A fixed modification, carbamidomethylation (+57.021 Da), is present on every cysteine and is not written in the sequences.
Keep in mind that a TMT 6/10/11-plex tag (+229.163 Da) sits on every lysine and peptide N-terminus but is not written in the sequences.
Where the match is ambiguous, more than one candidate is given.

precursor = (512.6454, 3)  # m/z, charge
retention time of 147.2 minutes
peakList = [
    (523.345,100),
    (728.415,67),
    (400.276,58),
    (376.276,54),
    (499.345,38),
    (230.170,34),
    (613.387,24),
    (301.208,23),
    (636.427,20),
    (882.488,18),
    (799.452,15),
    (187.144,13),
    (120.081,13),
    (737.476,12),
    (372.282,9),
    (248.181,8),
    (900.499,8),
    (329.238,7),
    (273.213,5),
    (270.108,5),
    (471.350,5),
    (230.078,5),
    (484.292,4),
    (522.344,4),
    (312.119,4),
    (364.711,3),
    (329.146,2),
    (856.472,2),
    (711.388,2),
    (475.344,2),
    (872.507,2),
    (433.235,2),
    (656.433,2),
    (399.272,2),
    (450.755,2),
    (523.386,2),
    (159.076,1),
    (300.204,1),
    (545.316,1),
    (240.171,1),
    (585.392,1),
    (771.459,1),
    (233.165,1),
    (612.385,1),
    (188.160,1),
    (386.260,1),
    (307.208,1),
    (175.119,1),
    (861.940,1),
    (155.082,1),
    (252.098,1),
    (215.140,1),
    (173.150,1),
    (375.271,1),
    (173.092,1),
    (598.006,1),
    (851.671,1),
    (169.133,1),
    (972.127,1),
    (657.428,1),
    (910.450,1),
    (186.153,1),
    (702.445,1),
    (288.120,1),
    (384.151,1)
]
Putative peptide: AVVNDATIFK
Probability correct: 99%
Modifications: only the fixed ones | Theoretical neutral mass: 1534.9125 Da | Precursor error: +1.2 ppm | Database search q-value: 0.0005 | Source protein: Cullin-5 (CUL5, Q93034) | Position in protein: 375-384 | Observed mass: 1534.914 Da | Residues the ladder does not order: none
Assignments: Imm-F 120.081; int(AT-H2O) 155.082; int(AT) 173.092; int(TI-CO) 187.144; int(TI) 215.140; int(ND) 230.078; cleaved tag 230.170; int(DAT-H2O) 270.108; a1 273.213; int(DAT) 288.120; b1 301.208; int(VND) 329.146; a2 372.282; y1 376.276; b2 400.276; a3 471.350; b3 499.345; y2 523.345; a4 585.392; b4 613.387; y3 636.427; b5-NH3 711.388; b5 728.415; y4 737.476; a6 771.459; b6 799.452; a7 872.507; b7-H2O 882.488; b7 900.499

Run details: The sample derives from Homo sapiens. Recorded for this sample: material: lung tissue; clinical group: never-smoker lung adenocarcinoma without EGFR or ALK alteration; extract: tryptic peptides, high-pH reversed-phase fraction, global proteome; fraction: 7. Proteins were digested with trypsin. Fragmentation was carried out by HCD, with Q Exactive as the instrument.